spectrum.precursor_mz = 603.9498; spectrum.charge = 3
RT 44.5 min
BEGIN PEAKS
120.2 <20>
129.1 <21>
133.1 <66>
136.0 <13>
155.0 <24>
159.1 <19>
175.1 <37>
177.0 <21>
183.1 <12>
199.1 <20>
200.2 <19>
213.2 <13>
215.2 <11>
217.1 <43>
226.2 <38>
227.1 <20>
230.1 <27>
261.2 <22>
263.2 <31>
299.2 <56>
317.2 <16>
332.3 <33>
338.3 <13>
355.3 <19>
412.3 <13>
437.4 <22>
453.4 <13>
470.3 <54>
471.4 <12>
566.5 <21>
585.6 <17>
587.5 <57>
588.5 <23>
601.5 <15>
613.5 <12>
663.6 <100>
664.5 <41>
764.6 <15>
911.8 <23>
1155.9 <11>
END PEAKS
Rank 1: NDSIPQEDFTPEVYR
Confidence: very high, 99%
Also possible: none
Modifications: none
Chemical formula: C79H116N20O29
Calculated monoisotopic mass: 1808.8217 Da
Bonds covered: 10 of 14
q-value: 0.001
Neutral mass: 1808.828 Da
Peak annotations:
120.2 F immonium
136.0 Y immonium
175.1 y1
213.2 b2-NH3
230.1 b2
299.2 b3-H2O
317.2 b3
332.3 y5 2+
338.3 y2
412.3 b4-H2O
437.4 y3
566.5 y4
663.6 y5
664.5 y5 M+1
764.6 y6
911.8 y7
1155.9 y9

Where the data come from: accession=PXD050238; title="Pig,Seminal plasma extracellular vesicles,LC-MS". The sample was taken from Sus scrofa domesticus. enzyme=trypsin. Run on Orbitrap Fusion, fragmented with HCD. The fragment scans are low resolution (about ±0.5 m/z).